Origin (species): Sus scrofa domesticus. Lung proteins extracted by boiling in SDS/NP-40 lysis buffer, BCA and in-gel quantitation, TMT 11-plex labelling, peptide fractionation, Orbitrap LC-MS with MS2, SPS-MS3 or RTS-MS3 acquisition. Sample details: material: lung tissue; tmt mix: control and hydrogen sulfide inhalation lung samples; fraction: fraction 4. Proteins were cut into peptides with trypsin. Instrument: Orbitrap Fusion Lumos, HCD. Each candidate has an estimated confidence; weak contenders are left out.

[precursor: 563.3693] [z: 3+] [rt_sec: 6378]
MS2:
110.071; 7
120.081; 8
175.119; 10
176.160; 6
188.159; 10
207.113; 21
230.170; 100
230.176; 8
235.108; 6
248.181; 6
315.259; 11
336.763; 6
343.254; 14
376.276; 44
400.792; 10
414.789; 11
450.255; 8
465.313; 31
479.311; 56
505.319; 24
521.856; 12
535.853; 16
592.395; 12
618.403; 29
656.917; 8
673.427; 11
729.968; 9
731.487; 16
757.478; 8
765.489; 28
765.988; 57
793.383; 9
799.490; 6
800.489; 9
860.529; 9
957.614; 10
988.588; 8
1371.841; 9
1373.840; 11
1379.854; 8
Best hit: (+229.16)-LK(+229.16)QEILEK(+229.16) (0.99)
PTMs: a TMT 6/10/11-plex tag on the N-terminus, a TMT 6/10/11-plex tag on K2 and a TMT 6/10/11-plex tag on K8; Chemical formula: C69[13C]12H141N14[15N]3O20; Calculated monoisotopic mass: 1687.0852 Da; Mass error: +0.5 ppm; Intensity explained: 56%
Interpreted peaks: {"tag ion": 230.170, "b4^2": 479.311, "y1": 376.276, "y3": 618.403, "y2": 505.319, "b5^2": 535.853, "y4": 731.487, "b1": 343.254, "b6^2": 592.395, "b3^2": 414.789, "y7^2": 673.427, "a1": 315.259, "b4": 957.614, "y5": 860.529, "y6": 988.588, "b7^2": 656.917}